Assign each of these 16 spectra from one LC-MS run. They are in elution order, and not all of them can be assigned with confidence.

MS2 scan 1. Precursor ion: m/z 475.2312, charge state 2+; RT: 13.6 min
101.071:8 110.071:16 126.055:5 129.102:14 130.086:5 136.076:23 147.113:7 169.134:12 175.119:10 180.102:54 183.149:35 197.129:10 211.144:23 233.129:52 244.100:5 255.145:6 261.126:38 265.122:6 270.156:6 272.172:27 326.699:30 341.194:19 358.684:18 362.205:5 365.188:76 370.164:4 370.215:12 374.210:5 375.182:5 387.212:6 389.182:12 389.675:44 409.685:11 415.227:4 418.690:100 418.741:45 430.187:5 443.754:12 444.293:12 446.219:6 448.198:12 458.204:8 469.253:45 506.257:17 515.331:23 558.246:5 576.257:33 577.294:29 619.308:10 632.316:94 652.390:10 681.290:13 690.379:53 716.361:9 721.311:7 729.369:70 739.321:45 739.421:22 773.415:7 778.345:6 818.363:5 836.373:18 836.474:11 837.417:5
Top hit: LPYQC(cam)P(ox)R
Estimated probability: 70%
Explained peaks: 101.071 imm(Q), 136.076 imm(Y), 175.119 y1, 183.149 a2, 211.144 b2, 270.156 y2-H2O, 370.164 y5^2+, 374.210 b3, 389.182 int PYQ, 418.690 y6^2+, 430.187 y3-H2O, 448.198 y3, 558.246 y4-H2O, 576.257 y4, 739.321 y5, 836.373 y6

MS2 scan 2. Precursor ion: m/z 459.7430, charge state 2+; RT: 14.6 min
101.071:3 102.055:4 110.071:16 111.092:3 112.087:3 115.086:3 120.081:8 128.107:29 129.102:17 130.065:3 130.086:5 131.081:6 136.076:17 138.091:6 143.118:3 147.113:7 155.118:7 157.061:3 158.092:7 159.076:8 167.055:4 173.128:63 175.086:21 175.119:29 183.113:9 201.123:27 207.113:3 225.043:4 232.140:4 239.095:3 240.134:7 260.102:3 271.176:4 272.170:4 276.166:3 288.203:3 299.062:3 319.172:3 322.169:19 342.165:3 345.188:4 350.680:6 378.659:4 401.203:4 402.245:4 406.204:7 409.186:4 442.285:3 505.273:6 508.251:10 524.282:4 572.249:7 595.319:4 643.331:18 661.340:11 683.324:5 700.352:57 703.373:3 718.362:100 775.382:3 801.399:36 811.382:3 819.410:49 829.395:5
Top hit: VTGW(ox)GNLR
Estimated probability: 75%
Explained peaks: 112.087 imm(R-NH3), 131.081 int TG-CO, 158.092 y1-NH3, 159.076 int TG, 173.128 a2, 175.119 y1, 183.113 b2-H2O, 201.123 b2, 240.134 b3-H2O, 260.102 int GW(ox), 271.176 y2-NH3, 288.203 y2, 401.203 y7-H2O^2+, 402.245 y3, 661.340 y5, 718.362 y6, 801.399 y7-H2O, 819.410 y7

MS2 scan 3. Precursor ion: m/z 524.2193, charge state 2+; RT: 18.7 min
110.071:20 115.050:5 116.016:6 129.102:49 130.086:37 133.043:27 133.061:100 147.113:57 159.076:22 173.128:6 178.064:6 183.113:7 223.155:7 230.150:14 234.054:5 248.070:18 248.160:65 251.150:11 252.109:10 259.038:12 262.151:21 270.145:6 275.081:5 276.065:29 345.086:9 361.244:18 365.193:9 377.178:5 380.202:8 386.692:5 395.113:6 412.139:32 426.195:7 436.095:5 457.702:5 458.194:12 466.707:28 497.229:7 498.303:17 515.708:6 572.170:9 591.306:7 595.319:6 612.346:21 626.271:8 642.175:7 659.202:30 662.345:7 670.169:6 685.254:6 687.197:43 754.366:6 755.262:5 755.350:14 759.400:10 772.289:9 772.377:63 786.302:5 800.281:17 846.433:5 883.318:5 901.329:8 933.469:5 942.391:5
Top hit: DC(cam)C(cam)NHITK
Estimated probability: 99%
Explained peaks: 110.071 imm(H), 129.102 y1-H2O, 130.086 y1-NH3, 133.043 imm(C(cam)), 147.113 y1, 223.155 int HI-CO, 230.150 y2-H2O, 248.070 a2, 248.160 y2, 251.150 int HI, 252.109 int NH, 275.081 int C(cam)N, 276.065 b2, 361.244 y3, 365.193 int NHI, 386.692 y6^2+, 412.139 int C(cam)NH, 436.095 b3, 457.702 y7-H2O^2+, 458.194 y7-NH3^2+, 466.707 y7^2+, 498.303 y4, 515.708 parent-NH3^2+, 572.170 int C(cam)C(cam)NH, 595.319 y5-NH3, 612.346 y5, 659.202 a5, 670.169 b5-NH3, 687.197 b5, 754.366 y6-H2O, 755.350 y6-NH3, 772.289 a6, 772.377 y6, 800.281 b6, 883.318 b7-H2O, 901.329 b7

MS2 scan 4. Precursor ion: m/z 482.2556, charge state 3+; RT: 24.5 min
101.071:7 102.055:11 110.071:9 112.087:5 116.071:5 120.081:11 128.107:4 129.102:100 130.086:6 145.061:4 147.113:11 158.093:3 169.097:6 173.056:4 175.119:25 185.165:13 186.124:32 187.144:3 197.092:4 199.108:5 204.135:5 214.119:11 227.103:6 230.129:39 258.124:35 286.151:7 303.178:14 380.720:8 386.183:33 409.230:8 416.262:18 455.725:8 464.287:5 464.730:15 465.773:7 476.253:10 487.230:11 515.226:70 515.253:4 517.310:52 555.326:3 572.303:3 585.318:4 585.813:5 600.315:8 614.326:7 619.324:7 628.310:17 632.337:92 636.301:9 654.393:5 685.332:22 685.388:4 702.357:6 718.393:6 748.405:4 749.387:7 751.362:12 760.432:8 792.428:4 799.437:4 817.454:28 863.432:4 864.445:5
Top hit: QFQE(-h2o)LGKDTLQR
Estimated probability: 85%
Explained peaks: 101.071 a1, 112.087 imm(R-NH3), 120.081 imm(F), 158.093 y1-NH3, 175.119 y1, 186.124 int GK, 258.124 b2-H2O, 286.151 y2-NH3, 303.178 y2, 380.720 y6^2+, 386.183 b3-H2O, 409.230 y7^2+, 416.262 y3, 455.725 b8-H2O^2+, 464.730 b8^2+, 465.773 y8^2+, 476.253 parent-H2O^3+, 487.230 a4, 515.226 b4, 515.253 b9^2+, 517.310 y4, 585.318 y10^2+, 600.315 a5, 614.326 y5-H2O, 628.310 b5, 632.337 y5, 685.332 b6, 760.432 y6, 799.437 y7-H2O, 817.454 y7

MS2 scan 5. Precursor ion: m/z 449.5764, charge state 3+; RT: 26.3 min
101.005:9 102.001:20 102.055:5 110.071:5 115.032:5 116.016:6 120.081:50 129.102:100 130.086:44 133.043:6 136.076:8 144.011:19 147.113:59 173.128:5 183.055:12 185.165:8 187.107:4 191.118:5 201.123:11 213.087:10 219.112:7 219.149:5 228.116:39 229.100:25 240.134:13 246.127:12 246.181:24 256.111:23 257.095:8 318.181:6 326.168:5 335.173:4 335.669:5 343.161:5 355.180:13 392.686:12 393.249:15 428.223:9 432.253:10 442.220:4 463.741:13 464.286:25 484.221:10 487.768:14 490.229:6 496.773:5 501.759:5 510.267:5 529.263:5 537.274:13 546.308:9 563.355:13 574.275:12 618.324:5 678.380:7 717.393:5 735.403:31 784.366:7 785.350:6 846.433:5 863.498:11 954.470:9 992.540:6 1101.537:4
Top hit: no peptide assigned

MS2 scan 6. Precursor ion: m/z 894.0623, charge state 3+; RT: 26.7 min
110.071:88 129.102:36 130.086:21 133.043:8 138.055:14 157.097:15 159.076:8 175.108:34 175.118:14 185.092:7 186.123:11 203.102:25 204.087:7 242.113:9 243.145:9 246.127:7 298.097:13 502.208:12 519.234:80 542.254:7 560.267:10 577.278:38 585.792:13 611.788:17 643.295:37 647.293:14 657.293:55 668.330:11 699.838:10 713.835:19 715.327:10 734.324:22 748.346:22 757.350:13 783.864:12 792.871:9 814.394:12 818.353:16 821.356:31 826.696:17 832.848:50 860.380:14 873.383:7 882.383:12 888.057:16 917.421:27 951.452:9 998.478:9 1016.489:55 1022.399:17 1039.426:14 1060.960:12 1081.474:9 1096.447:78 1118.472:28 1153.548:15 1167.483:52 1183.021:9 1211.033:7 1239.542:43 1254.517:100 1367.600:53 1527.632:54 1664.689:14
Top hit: TTGGKDEEVVHC(cam)LSAGW(diox)SSQPSC(cam)R
Estimated probability: 90%
Explained peaks: 110.071 imm(H), 133.043 imm(C(cam)), 159.076 int TG, 175.108 a2, 175.118 y1, 185.092 b2-H2O, 186.123 int GK, 203.102 b2, 242.113 b3-H2O, 243.145 int GGK, 298.097 int HC(cam), 502.208 y4-NH3, 519.234 y4, 542.254 b6-H2O, 560.267 b6, 577.278 b11^2+, 647.293 y5, 657.293 b12^2+, 713.835 b13^2+, 734.324 y6, 748.346 b14-H2O^2+, 757.350 b14^2+, 783.864 b15-H2O^2+, 792.871 b15^2+, 818.353 b8, 821.356 y7, 826.696 y22^3+, 832.848 y14^2+, 860.380 y23^3+, 873.383 y15-H2O^2+, 882.383 y15^2+, 888.057 parent-H2O^3+, 917.421 b9, 998.478 b10-H2O, 1016.489 b10, 1022.399 y8-NH3, 1039.426 y8, 1060.960 y18^2+, 1081.474 b20^2+, 1096.447 y9, 1118.472 y19^2+, 1153.548 b11, 1167.483 y10, 1211.033 y21^2+, 1239.542 y22^2+, 1254.517 y11, 1367.600 y12, 1527.632 y13, 1664.689 y14

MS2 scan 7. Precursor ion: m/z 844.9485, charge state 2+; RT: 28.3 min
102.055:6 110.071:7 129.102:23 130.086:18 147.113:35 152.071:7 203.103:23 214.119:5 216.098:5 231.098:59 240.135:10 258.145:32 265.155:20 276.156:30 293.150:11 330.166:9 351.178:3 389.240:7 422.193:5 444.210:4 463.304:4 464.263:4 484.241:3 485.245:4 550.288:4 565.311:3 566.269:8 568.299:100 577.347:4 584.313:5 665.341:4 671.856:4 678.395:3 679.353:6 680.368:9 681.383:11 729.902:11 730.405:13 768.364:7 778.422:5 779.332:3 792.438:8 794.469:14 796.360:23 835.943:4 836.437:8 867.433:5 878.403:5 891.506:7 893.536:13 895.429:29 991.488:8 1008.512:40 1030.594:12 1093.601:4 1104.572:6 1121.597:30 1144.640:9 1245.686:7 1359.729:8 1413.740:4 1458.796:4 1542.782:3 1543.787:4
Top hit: not identified

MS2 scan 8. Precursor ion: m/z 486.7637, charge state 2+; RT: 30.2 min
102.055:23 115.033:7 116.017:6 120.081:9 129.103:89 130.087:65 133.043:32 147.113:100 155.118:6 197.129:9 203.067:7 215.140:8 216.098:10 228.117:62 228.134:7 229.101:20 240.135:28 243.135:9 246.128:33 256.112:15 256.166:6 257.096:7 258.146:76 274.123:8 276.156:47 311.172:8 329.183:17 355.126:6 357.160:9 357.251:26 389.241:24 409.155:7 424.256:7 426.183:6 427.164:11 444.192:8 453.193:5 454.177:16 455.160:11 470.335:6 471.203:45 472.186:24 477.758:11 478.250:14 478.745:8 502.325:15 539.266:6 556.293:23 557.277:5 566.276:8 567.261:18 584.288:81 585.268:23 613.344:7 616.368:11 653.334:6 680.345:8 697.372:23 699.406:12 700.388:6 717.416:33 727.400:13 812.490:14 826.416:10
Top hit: no peptide assigned

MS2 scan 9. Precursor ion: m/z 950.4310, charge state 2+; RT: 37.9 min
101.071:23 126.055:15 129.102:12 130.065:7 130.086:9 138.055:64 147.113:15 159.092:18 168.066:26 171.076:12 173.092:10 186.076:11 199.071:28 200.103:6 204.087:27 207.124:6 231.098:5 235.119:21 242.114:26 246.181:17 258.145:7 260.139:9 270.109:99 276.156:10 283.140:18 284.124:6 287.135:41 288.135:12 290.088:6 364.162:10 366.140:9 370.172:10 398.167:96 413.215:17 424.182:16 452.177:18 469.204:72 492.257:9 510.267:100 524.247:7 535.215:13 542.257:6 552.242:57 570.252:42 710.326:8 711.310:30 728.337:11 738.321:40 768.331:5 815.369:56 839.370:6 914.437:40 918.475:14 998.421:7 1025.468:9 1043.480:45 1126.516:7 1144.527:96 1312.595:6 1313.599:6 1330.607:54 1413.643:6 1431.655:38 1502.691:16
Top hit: unassigned

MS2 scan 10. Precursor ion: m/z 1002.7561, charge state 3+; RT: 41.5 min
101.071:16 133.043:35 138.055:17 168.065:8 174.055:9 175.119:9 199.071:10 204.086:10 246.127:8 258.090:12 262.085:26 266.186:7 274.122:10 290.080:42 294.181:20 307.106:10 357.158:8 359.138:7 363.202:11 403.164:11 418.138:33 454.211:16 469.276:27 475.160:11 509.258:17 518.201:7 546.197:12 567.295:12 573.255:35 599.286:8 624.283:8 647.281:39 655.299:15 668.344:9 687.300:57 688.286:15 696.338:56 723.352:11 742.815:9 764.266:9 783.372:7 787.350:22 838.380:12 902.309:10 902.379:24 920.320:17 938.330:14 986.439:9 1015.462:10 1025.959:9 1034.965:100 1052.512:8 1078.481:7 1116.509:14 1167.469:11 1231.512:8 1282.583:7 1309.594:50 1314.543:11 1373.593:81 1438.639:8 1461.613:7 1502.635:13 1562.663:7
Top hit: C(cam)EQGAW(diox)SSPPVC(cam)LEPC(cam)TIDVDHM(ox)NR
Estimated probability: 80%
Lower-ranked matches: C(cam)EQGAW(diox)SSPPVC(cam)LEPC(cam)TIDVDH(ox)MNR, probability 5%
Explained peaks (first sequence): 101.071 imm(Q), 133.043 a1, 175.119 y1, 246.127 int C(cam)L-CO, 258.090 int PC(cam), 262.085 a2, 274.122 int C(cam)L, 290.080 b2, 294.181 int PPV, 357.158 int PVC(cam), 359.138 int PC(cam)T, 403.164 int C(cam)LE, 418.138 b3, 454.211 int PPVC(cam), 475.160 b4, 509.258 y4-CH4SO, 518.201 a5, 546.197 b5, 567.295 int PPVC(cam)L, 573.255 y4, 599.286 int PVC(cam)LE, 624.283 y5-CH4SO, 655.299 y11-CH4SO^2+, 687.300 y11^2+, 688.286 y5, 696.338 int PPVC(cam)LE, 723.352 y6-CH4SO, 742.815 y12-H2O^2+, 764.266 b6, 787.350 y6, 838.380 y7-CH4SO, 902.379 y7, 920.320 b8-H2O, 938.330 b8, 986.439 y16^2+, 1015.462 y8, 1025.959 y17-H2O^2+, 1034.965 y17^2+, 1052.512 y9-CH4SO, 1078.481 y18^2+, 1116.509 y9, 1231.512 b11, 1309.594 y11-CH4SO, 1373.593 y11, 1438.639 y12-CH4SO, 1502.635 y12

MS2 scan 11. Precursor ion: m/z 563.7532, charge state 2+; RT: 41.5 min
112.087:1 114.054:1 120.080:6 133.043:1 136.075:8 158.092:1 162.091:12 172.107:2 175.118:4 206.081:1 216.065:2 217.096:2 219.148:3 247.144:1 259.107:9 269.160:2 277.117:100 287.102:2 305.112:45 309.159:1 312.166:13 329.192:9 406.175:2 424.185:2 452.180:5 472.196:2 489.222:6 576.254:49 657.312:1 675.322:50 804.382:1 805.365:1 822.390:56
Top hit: (+26)-DYFVSC(cam)PGR
Estimated probability: 75%
Explained peaks: 112.087 imm(R-NH3), 114.054 a1, 120.080 imm(F), 133.043 imm(C(cam)), 136.075 imm(Y), 158.092 y1-NH3, 175.118 y1, 219.148 int FV-CO, 247.144 int FV, 277.117 a2, 287.102 b2-H2O, 305.112 b2, 312.166 y3-NH3, 329.192 y3, 424.185 a3, 452.180 b3, 472.196 y4-NH3, 489.222 y4, 576.254 y5, 657.312 y6-H2O, 675.322 y6, 804.382 y7-H2O, 805.365 y7-NH3, 822.390 y7

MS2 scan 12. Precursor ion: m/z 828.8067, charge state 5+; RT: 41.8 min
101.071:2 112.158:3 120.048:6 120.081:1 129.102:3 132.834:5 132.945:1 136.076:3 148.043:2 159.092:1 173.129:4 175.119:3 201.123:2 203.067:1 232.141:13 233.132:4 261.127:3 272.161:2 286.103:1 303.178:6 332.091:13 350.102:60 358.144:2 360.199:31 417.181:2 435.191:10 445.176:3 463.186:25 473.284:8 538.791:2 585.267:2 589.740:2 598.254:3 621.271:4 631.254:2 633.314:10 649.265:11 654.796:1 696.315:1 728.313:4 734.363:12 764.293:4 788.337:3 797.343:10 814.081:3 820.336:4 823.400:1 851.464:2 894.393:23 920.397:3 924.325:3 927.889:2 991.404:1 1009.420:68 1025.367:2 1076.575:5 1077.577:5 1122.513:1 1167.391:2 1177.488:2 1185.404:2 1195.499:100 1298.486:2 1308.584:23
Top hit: TVAIHTLDPEKLGQGGVQKVDVPAADLSDQVPDTDSETR + a calcium ion in place of two protons (+37.947 Da) (site open)
Estimated probability: 40%
Explained peaks: 101.071 imm(Q), 173.129 a2, 175.119 y1, 201.123 b2, 272.161 b3, 303.178 b6-H2O^2+, 851.464 b8, 920.397 y8, 927.889 y17^2+

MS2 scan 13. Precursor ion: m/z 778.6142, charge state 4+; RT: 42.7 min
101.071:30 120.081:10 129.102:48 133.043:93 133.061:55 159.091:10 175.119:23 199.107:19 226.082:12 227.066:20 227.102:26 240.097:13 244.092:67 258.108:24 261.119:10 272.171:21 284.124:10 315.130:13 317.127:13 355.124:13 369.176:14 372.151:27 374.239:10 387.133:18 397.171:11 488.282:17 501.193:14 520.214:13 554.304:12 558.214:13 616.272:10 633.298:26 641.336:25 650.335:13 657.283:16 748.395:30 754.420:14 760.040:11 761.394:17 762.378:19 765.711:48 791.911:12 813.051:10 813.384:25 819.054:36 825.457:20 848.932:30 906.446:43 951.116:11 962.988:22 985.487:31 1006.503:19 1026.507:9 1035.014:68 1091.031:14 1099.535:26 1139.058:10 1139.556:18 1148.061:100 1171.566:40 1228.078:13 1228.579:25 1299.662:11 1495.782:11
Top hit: N(deam)QQEGVC(cam)PEGSIDNSPVKWC(cam)ALSHLER
Estimated probability: 75%
Lower-ranked matches: NQ(deam)QEGVC(cam)PEGSIDNSPVKWC(cam)ALSHLER, probability 25%
Explained peaks (first sequence): 101.071 imm(Q), 133.043 imm(C(cam)), 159.091 imm(W), 175.119 y1, 199.107 int PE-CO, 226.082 b2-H2O, 227.066 b2-NH3, 227.102 int PE, 240.097 int QE-H2O, 244.092 b2, 258.108 int QE, 284.124 int PEG, 315.130 int QEG, 317.127 int GVC(cam), 355.124 b3-NH3, 372.151 b3, 387.133 int C(cam)PE, 501.193 b4, 554.304 y4, 558.214 b5, 641.336 y5, 650.335 y10^2+, 657.283 b6, 748.395 y12^2+, 754.420 y6, 765.711 y20^3+, 791.911 y13^2+, 819.054 y21^3+, 825.457 y7, 848.932 y14^2+, 906.446 y15^2+, 962.988 y16^2+, 985.487 y8, 1006.503 y17^2+, 1026.507 y18-NH3^2+, 1035.014 y18^2+, 1091.031 y19-NH3^2+, 1099.535 y19^2+, 1139.058 y20-H2O^2+, 1139.556 y20-NH3^2+, 1148.061 y20^2+, 1171.566 y9, 1228.078 y21^2+, 1228.579 y21^2+ M+1, 1299.662 y10, 1495.782 y12

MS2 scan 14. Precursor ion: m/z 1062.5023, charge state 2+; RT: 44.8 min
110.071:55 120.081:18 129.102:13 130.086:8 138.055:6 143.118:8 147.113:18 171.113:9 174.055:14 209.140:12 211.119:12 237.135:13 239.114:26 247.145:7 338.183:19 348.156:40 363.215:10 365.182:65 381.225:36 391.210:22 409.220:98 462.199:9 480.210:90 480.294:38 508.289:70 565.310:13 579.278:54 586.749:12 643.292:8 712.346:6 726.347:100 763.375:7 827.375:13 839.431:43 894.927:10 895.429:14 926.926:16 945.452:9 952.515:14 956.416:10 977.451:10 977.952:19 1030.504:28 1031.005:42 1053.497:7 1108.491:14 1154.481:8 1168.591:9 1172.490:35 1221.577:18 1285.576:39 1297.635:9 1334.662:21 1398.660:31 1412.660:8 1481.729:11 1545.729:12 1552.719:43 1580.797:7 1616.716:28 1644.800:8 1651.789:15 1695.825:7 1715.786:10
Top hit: AVTHVGM(ox)DESEIIFVDW(diox)K
Estimated probability: 90%
Explained peaks: 110.071 imm(H), 120.081 imm(F), 129.102 y1-H2O, 130.086 y1-NH3, 143.118 a2, 147.113 y1, 171.113 b2, 209.140 int HV-CO, 211.119 int TH-CO, 237.135 int HV, 239.114 int TH, 247.145 int FV, 338.183 int VTH, 348.156 y2-NH3, 365.182 y2, 381.225 a4, 391.210 b4-H2O, 409.220 b4, 462.199 y3-H2O, 480.210 y3, 480.294 a5, 508.289 b5, 565.310 b6, 579.278 y4, 586.749 b11^2+, 643.292 b12^2+, 712.346 b7, 726.347 y5, 763.375 b8-CH4SO, 827.375 b8, 839.431 y6, 894.927 y15-CH4SO^2+, 895.429 y15-CH4SO^2+ M+1, 926.926 y15^2+, 945.452 y16-CH4SO^2+, 952.515 y7, 956.416 b9, 977.451 y16^2+, 977.952 y16^2+ M+1, 1030.504 parent-CH4SO^2+, 1031.005 parent-CH4SO^2+ M+1, 1053.497 parent-H2O^2+, 1108.491 b11-CH4SO, 1154.481 b11-H2O, 1168.591 y9, 1172.490 b11, 1221.577 b12-CH4SO, 1285.576 b12, 1297.635 y10, 1334.662 b13-CH4SO, 1398.660 b13, 1412.660 y11, 1481.729 b14-CH4SO, 1545.729 b14, 1552.719 y13-CH4SO, 1580.797 b15-CH4SO, 1616.716 y13, 1644.800 b15, 1651.789 y14-CH4SO, 1695.825 b16-CH4SO, 1715.786 y14

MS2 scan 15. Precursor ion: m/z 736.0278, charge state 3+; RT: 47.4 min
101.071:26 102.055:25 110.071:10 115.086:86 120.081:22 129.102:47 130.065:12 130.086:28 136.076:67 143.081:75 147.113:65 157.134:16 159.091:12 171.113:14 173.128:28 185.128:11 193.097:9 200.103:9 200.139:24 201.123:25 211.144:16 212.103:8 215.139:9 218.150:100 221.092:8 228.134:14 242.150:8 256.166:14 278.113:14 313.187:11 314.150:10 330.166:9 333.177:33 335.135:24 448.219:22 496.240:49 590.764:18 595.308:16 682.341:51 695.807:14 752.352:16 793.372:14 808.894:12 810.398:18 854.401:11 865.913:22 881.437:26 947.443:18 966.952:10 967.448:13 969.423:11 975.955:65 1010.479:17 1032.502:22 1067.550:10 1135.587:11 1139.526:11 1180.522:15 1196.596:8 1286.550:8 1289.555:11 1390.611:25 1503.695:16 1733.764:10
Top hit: no confident match

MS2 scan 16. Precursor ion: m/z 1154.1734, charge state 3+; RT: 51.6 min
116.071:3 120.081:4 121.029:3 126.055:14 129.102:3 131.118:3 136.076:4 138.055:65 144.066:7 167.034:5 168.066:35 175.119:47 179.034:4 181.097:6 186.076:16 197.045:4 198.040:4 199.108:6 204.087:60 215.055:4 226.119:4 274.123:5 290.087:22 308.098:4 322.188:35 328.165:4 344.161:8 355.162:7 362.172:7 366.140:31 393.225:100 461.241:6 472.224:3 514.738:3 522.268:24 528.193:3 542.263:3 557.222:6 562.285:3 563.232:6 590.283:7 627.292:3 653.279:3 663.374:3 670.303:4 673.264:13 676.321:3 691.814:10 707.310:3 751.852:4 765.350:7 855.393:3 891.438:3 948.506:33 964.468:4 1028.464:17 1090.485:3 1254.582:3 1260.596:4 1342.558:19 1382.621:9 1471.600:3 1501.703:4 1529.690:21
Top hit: LC(cam)M(ox)AALSHQPQEFPTYVEPTNDEIC(triox)EAFR
Estimated probability: 90%
Explained peaks: 120.081 imm(F), 136.076 imm(Y), 175.119 y1, 181.097 int PT-H2O, 199.108 int PT, 226.119 int QP, 274.123 b2, 322.188 y2, 344.161 int PTY-H2O, 355.162 int PQE, 362.172 int PTY, 393.225 y3, 461.241 int PTYV, 514.738 b9^2+, 522.268 y4, 557.222 int PTNDE, 563.232 b5, 590.283 int PTYVE, 627.292 b11^2+, 670.303 int PTNDEI, 673.264 y5, 676.321 b6, 691.814 b12^2+, 765.350 b13^2+, 855.393 b15-H2O^2+, 964.468 b9-CH4SO, 1028.464 b9, 1342.558 y11, 1382.621 b12, 1471.600 y12, 1501.703 a13, 1529.690 b13

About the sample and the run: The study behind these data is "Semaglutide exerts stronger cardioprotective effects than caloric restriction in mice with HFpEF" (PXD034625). Species of origin: Mus musculus. Recorded for this sample: material: blood plasma. The proteins were cleaved with trypsin. Acquired with HCD fragmentation.